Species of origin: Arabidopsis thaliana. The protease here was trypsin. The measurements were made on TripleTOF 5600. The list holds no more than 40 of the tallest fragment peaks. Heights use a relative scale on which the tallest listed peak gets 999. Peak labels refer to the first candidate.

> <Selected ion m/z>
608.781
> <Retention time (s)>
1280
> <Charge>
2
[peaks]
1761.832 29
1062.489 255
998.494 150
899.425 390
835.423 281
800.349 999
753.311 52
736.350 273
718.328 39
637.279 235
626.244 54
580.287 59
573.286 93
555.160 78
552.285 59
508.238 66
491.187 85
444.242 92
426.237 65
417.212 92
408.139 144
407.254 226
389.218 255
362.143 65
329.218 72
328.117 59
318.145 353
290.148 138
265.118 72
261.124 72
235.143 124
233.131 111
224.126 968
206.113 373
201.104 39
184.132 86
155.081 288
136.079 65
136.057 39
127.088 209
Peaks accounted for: 508.238 = y4, 637.279 = y5, 800.349 = y6, 899.425 = y7, 1062.489 = y8, 155.081 = b2, 318.145 = b3, 417.212 = b4, 580.287 = b5, 329.218 = y3-CH4SO, 444.242 = y4-CH4SO, 573.286 = y5-CH4SO, 736.350 = y6-CH4SO, 835.423 = y7-CH4SO, 127.088 = a2, 290.148 = a3, 389.218 = a4, 552.285 = a5, 261.124 = internal-PY, 408.139 = internal-YED
Suggested sequence: GPYVYEDM(+15.99)VK (confidence 99%)
Mods: oxidation on M8
Monoisotopic mass: 1215.5482 Da
Explained intensity: 61%
Bond coverage: 5 of 9